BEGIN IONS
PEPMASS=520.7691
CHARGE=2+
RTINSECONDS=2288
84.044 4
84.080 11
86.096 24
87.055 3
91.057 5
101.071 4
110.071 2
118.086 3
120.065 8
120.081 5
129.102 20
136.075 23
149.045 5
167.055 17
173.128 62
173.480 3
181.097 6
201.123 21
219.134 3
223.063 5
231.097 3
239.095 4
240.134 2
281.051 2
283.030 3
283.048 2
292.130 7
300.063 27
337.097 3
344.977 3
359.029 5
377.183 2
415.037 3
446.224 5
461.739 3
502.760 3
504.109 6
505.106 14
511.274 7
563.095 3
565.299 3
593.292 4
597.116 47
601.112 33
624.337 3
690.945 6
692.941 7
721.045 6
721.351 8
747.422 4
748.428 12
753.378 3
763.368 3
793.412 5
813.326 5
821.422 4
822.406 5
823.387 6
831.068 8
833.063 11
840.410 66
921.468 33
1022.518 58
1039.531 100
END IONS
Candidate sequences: {"SLSEKTFQT": "99%"}
Modified residues: none; Explained intensity: 35%; Bonds covered: 5 of 8; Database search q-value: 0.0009; Species: Homo sapiens; Order taken from the database: S1-L2, K5-F7
Fragment ions:
ion	m/z
y1	120.07
y5	624.34
y6	753.38
y7	840.41
b2	201.12
b7	793.41
b8	921.47
y2-NH3	231.10
y3-H2O	377.18
y7-H2O	822.41
y7-NH3	823.39
a2	173.13
internal SEKT	446.22
imm E-H2O	84.04
imm K-NH3	84.08
imm L/I	86.10
imm Q	101.07
imm F	120.08

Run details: The sample was obtained from Homo sapiens. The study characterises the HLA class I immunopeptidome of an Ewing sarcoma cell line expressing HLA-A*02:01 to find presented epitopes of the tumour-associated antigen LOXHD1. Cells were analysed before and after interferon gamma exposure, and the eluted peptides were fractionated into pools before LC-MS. The sample: run type: fraction series; strain: SK-N-MC expressing HLA-A*02:01; material: cells; health: Ewing sarcoma; treatment: untreated; extract: HLA class I peptides (bb7.2 immunoprecipitation); fraction: 4. The workflow contained no protease digestion step. Acquisition was done on Orbitrap Fusion.